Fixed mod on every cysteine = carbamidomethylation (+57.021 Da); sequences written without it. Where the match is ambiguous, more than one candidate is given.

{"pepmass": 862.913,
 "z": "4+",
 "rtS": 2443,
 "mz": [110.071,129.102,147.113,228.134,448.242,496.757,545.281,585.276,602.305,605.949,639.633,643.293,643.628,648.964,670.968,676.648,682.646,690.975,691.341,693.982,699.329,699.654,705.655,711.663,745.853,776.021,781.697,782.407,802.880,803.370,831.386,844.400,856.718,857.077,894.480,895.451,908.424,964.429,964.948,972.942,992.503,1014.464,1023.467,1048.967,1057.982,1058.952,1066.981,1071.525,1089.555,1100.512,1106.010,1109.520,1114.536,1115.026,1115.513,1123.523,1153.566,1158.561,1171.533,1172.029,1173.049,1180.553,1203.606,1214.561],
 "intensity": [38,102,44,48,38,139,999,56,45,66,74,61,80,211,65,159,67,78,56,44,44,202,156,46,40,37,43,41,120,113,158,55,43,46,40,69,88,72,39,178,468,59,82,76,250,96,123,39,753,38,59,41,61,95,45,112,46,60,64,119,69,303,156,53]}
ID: KPSPFLSHSGDHEANGPGETSLNPPGFATATAEK
Posterior probability: 90%
Other candidates: none in contention
Mods: none; Backbone bonds with an ion: 15 of 33; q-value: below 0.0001; Taxon: Mus musculus; Neutral mass: 3447.623 Da
Peaks accounted for:
147.11,y1
448.24,y4
895.45,y9
992.50,y10
496.76,y10^2+
1089.56,y11
545.28,y11^2+
1203.61,y12
602.31,y12^2+
894.48,b8
1153.57,b11
745.85,b14^2+
802.88,b15^2+
831.39,b16^2+
908.42,b18^2+
605.95,b18^3+
972.94,b19^2+
648.96,b19^3+
1023.47,b20^2+
682.65,b20^3+
1066.98,b21^2+
711.66,b21^3+
1123.52,b22^2+
1180.55,b23^2+
129.10,y1-H2O
964.43,b19-NH3^2+
1014.46,b20-H2O^2+
1057.98,b21-H2O^2+
1114.54,b22-H2O^2+
1115.03,b22-NH3^2+
1171.53,b23-H2O^2+
1172.03,b23-NH3^2+
228.13,LN internal
110.07,immonium H

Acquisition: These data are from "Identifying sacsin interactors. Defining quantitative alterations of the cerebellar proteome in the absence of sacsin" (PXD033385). Species in the dataset: Homo sapiens and Mus musculus. The sample: strain: C57BL/6; material: cerebellum; genotype: wild type; extract: whole tissue lysate (8 M urea); method: Orbitrap Exploris 480. Protein digestion was performed with trypsin. These are HCD spectra.